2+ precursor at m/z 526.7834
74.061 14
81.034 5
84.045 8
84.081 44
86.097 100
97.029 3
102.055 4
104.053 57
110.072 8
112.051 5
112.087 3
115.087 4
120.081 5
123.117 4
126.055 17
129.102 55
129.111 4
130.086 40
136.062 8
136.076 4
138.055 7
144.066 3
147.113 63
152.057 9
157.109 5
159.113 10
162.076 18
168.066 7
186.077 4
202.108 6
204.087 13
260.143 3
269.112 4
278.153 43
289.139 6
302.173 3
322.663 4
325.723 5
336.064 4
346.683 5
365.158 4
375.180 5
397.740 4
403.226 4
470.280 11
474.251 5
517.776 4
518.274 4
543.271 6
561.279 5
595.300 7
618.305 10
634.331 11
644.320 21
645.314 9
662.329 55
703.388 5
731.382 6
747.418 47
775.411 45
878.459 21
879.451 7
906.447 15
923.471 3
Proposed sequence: RSMVSTIMK
Estimated confidence: very high, 99%
Next best: none found
PTMs: none | Monoisotopic mass: 1051.5518 Da | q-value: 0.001 | Order not shown by the fragments: R1-M3
Fragment annotation:
- 74.06: imm T
- 84.08: imm K-NH3
- 86.10: imm L/I
- 104.05: imm M
- 112.09: imm R-NH3
- 129.10: y1-H2O
- 129.11: a1
- 130.09: y1-NH3
- 147.11: y1
- 260.14: y2-H2O
- 278.15: y2
- 302.17: internal STI
- 322.66: b6-H2O^2
- 375.18: b3
- 474.25: b4
- 517.78: prec-H2O^2
- 518.27: prec-NH3^2
- 543.27: b5-H2O
- 561.28: b5
- 634.33: a6
- 644.32: b6-H2O
- 662.33: b6
- 747.42: a7
- 775.41: b7
- 878.46: a8
- 906.45: b8

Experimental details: Taxonomy: Homo sapiens. Sample conditions: material: kidney tumour tissue; clinical group: renal cell carcinoma; extract: HLA class I immunopeptides (W6/32 immunoprecipitation); fraction: 2. The spectra come from peptides that were not subjected to protease digestion. Spectrometer: Q Exactive HF.